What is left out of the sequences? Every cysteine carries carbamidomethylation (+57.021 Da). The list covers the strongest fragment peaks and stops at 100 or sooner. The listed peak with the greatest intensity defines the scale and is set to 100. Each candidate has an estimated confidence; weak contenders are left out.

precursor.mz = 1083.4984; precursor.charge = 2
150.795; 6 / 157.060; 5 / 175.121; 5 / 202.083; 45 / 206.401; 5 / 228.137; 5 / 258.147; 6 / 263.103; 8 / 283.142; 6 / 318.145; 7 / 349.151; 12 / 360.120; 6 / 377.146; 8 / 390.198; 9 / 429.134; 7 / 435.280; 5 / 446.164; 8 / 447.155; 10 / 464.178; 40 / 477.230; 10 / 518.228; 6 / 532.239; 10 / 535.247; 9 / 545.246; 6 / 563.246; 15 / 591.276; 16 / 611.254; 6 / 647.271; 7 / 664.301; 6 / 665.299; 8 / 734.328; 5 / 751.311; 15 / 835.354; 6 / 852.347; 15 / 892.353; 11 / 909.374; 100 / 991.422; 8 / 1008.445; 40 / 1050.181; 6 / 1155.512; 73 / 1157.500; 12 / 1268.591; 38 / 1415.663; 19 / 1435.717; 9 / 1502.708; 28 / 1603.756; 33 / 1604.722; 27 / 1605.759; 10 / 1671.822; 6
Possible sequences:
1) SNFDVTSFIFVGTCNSNEK (confidence 99%)
Modifications: only the fixed ones
Elemental formula: C94H140N24O33S
Theoretical neutral mass: 2164.9735 Da
Bond coverage: 14 of 18
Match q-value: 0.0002
Observed mass: 2164.982 Da
Fragment annotation: 202.083: b(2), 258.147: y(2)-H2O, 263.103: int(FD), 349.151: b(3), 377.146: int(NFD), 390.198: y(3), 446.164: b(4)-H2O, 447.155: b(4)-NH3, 464.178: b(4), 477.230: y(4), 545.246: b(5)-H2O, 563.246: b(5), 591.276: y(5), 647.271: b(6)-NH3, 664.301: b(6), 852.347: y(7), 892.353: y(8)-NH3, 909.374: y(8), 991.422: y(9)-NH3, 1008.445: y(9), 1155.512: y(10), 1268.591: y(11), 1415.663: b(13), 1502.708: y(13), 1603.756: y(14)

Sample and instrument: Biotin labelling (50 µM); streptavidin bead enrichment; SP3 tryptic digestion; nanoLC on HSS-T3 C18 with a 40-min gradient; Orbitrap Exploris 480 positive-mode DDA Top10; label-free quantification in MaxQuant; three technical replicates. The sample: organism: Plasmodium falciparum; strain: NF54; extract: streptavidin pull-down of biotinylated proteins; method: nanoLC-MS/MS Orbitrap Exploris 480 DDA positive mode. Proteins were cut into peptides with trypsin. The experiment used HCD for fragmentation.